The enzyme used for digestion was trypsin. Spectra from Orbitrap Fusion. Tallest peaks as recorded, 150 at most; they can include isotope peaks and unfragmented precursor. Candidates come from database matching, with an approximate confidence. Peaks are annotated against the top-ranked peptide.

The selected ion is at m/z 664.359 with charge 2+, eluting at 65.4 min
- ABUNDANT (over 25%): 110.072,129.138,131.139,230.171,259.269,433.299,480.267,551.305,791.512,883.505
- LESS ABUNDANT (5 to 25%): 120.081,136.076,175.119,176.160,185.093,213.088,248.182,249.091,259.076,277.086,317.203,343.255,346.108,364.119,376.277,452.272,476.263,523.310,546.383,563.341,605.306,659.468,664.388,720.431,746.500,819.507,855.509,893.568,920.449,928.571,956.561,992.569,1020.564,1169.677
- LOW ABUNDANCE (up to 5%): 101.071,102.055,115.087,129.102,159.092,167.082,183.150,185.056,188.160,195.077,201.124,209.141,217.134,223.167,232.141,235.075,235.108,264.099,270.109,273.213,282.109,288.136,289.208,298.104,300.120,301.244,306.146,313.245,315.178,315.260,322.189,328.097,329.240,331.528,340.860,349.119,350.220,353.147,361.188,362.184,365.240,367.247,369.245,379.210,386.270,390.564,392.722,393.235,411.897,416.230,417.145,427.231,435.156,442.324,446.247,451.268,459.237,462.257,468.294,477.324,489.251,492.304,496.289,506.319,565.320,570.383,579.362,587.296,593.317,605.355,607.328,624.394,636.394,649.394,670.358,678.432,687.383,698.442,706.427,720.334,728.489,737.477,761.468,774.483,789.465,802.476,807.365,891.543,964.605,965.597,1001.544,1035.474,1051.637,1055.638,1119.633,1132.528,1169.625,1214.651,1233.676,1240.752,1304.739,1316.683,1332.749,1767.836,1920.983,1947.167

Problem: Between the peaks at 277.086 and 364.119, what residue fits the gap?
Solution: A difference of 87.033 is observed; it matches serine (S), residue mass 87.032.

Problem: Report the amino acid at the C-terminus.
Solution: K = lysine.

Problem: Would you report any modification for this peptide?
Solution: Yes, the peptide bears oxidation on M1 and a TMT 6/10/11-plex tag on K10.

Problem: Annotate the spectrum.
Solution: 376.277 is y1 +K(tmt); 433.299 is y2 +G; 546.383 is y3 +L; 659.468 is y4 +L; 746.500 is y5 +S; 893.568 is y6 +F; 964.605 is y7 +A; 1051.637 is y8 +S; 277.086 is b2 +M(ox)E; 364.119 is b3 +S; 435.156 is b4 +A; 728.489 is y5-H2O; 365.240 is y5-NH3(2+); 213.088 is b2-CH4SO; 259.076 is b2-H2O; 300.120 is b3-CH4SO; 346.108 is b3-H2O; 417.145 is b4-H2O; 249.091 is a2; 288.136 is SAF-H2O internal; 306.146 is SAF internal; 102.055 is immonium E; 120.081 is immonium F; 230.171 is tag ion; 129.138 is reporter; 131.139 is reporter

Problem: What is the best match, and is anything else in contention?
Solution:
  M(ox)ESAFSLLGK(tmt) | 99%

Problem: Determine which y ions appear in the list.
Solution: y1, y2, y3, y4, y5, y6, y7 and y8.

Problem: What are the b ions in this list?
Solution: b2, b3 and b4.